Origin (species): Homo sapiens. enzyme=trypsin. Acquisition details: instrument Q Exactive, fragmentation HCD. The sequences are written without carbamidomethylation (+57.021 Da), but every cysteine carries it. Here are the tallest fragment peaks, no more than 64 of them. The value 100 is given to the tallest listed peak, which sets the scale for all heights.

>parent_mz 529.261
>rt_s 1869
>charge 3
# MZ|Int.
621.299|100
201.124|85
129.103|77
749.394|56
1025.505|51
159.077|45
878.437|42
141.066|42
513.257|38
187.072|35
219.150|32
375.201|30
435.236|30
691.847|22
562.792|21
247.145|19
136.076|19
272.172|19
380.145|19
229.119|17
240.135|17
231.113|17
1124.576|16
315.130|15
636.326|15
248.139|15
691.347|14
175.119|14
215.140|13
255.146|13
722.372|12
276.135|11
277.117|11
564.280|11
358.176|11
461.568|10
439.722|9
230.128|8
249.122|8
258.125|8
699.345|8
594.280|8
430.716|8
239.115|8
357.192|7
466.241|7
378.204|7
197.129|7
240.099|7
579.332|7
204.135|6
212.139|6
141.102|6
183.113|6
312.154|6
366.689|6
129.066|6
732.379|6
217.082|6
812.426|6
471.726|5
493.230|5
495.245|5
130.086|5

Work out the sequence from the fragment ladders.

Since the precursor at m/z 529.261 has charge 3+, its neutral mass is 1584.761 Da.

y ladder as read from the C-terminus, with water plus a proton (19.018) as the base:
y1 175.119: +156.101 = R
y2 272.172: +97.053 = P
y3 435.236: +163.064 = Y
y4 564.280: +129.044 = E
y5 621.299: +57.019 = G
y6 749.394: +128.095 = K
y7 878.437: +129.043 = E
y8 1025.505: +147.068 = F
y9 1124.576: +99.071 = V
What is left from the last y ion to MH+: 461.19 = residues not identified by this step

b series from the N-terminal end, starting value H+ (1.007):
b? 187.072: +186.065 = perhaps W, or A + D, or E + G (order unknown)
b? 315.130: +128.058 = Q

Joining the ladders at b 315.130 and y 1124.576: 147.07 = F

Putting the steps together: (186.065 Da)QFVFEKGEYPR. This is not a full sequence.

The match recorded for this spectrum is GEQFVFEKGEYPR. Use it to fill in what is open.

- GE: calculated 186.064, observed 186.065
The whole peptide comes to 1584.757 Da, against 1584.761 measured.

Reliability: 0.99
Matched peaks: 175.12: y1 | 272.17: y2 | 435.24: y3 | 564.28: y4 | 621.30: y5 | 749.39: y6 | 375.20: y6++ | 878.44: y7 | 439.72: y7++ | 1025.51: y8 | 513.26: y8++ | 1124.58: y9 | 562.79: y9++ | 636.33: y10++ | 187.07: b2 | 315.13: b3 | 255.15: y2-NH3 | 366.69: y6-NH3++ | 430.72: y7-H2O++ | 691.35: y11-H2O++ | 691.85: y11-NH3++ | 159.08: a2 | 219.15: int. FV-CO | 247.15: int. FV | 248.14: int. QF-CO | 249.12: int. FE-CO | 276.14: int. QF | 277.12: int. FE | 136.08: Y immonium